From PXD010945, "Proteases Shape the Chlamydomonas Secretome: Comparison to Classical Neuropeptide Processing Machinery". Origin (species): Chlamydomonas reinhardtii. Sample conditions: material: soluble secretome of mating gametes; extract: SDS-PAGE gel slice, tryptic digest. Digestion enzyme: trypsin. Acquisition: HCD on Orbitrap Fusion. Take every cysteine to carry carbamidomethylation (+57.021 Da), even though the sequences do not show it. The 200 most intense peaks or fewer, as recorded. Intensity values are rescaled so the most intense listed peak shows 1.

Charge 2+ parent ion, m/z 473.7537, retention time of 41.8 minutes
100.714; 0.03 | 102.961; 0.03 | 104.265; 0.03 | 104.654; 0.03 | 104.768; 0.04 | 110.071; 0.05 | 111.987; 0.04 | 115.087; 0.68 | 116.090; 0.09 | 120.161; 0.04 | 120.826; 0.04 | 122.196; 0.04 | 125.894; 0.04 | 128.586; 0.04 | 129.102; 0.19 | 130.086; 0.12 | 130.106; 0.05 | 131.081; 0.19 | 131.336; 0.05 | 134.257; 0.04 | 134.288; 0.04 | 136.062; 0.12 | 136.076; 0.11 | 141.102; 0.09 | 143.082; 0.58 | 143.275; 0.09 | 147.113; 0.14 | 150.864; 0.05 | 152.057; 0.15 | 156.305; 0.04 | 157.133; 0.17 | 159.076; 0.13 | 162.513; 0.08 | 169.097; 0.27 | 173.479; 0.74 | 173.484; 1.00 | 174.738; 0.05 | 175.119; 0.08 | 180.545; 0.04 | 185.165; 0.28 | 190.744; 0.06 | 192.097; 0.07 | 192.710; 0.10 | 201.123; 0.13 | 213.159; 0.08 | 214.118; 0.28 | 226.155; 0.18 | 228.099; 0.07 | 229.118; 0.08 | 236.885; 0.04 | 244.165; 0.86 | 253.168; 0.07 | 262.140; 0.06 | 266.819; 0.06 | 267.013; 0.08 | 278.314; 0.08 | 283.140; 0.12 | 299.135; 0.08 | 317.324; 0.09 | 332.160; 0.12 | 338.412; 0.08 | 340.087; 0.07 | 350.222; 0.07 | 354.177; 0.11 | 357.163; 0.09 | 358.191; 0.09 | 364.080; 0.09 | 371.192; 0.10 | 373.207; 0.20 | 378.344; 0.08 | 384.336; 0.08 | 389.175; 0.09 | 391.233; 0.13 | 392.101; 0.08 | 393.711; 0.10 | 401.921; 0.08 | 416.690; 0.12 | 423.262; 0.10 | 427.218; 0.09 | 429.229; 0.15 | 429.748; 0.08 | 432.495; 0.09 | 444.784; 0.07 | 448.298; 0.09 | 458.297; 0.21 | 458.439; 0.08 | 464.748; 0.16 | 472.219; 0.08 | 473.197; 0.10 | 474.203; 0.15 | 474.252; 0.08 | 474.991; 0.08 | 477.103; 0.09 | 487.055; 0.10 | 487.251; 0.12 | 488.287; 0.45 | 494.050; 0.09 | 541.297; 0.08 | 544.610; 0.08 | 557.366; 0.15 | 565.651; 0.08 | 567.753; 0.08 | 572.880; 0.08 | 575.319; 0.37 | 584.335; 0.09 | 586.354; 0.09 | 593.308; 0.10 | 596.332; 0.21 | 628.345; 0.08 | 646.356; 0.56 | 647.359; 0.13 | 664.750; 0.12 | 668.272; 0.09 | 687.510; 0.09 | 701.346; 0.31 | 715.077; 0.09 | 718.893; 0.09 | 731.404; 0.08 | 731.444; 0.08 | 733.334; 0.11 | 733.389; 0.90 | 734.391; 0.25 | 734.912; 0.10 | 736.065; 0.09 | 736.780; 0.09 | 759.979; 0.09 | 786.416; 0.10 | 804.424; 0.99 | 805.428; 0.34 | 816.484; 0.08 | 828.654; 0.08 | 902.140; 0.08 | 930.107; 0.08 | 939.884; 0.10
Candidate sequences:
  AAASASPFPK | very strong, 99%
Modifications: none
Elemental formula: C43H67N11O13
Precursor mass error: +0.9 ppm
Cleavages seen: 8 of 9
Source protein: Carbamoyl phosphate synthase arginine-specific small chain (CHLRE_06g308500v5, A8IMN5)
Taxon: Chlamydomonas reinhardtii
Neutral mass: 945.493 Da
Fragment matches: 115.087 a2 | 116.090 a2 isotope | 129.102 y1-H2O | 130.086 y1-NH3 | 130.106 y1-H2O isotope | 131.081 internal-AS-CO | 143.082 b2 | 147.113 y1 | 159.076 internal-AS | 214.118 b3 | 226.155 y2-H2O | 244.165 y2 | 283.140 b4-H2O | 332.160 internal-SPF | 354.177 b5-H2O | 358.191 y7-H2O(2+) | 391.233 y3 | 393.711 y8-H2O(2+) | 429.229 y9-H2O(2+) | 464.748 p-H2O(2+) | 488.287 y4 | 575.319 y5 | 628.345 y6-H2O | 646.356 y6 | 647.359 y6 isotope | 733.389 y7 | 734.391 y7 isotope | 786.416 y8-H2O | 804.424 y8 | 805.428 y8 isotope